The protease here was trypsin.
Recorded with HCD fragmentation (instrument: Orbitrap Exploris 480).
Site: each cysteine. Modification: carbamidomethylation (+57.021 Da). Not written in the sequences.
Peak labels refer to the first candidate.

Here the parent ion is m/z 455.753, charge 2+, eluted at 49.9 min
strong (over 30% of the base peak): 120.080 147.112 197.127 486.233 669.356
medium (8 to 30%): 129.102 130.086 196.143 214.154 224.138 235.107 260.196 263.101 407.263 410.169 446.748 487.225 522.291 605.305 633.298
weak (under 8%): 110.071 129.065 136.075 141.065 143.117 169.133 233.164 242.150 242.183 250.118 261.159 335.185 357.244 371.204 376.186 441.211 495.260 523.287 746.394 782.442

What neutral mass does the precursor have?
Result 909.491 Da; calc: (m/z − 1.00728) × 2.

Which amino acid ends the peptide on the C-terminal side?
Residue: lysine (K).

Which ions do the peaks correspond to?
120.08 -> Imm-F | 129.10 -> y_1-H2O | 130.09 -> y_1-NH3 | 147.11 -> y_1 | 214.15 -> a_2 | 224.14 -> b_2-H2O | 233.16 -> int LF-CO | 235.11 -> int FD-CO | 242.15 -> b_2 | 242.18 -> y_2-H2O | 260.20 -> y_2 | 261.16 -> int LF | 263.10 -> int FD | 335.19 -> y_5++ | 371.20 -> b_3-H2O | 376.19 -> int LFD | 407.26 -> y_3 | 410.17 -> int FDF | 446.75 -> p-H2O++ | 486.23 -> b_4-H2O | 522.29 -> y_4 | 633.30 -> b_5-H2O | 669.36 -> y_5 | 746.39 -> b_6-H2O | 782.44 -> y_6

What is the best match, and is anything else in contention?
  QLFDFLK [99%]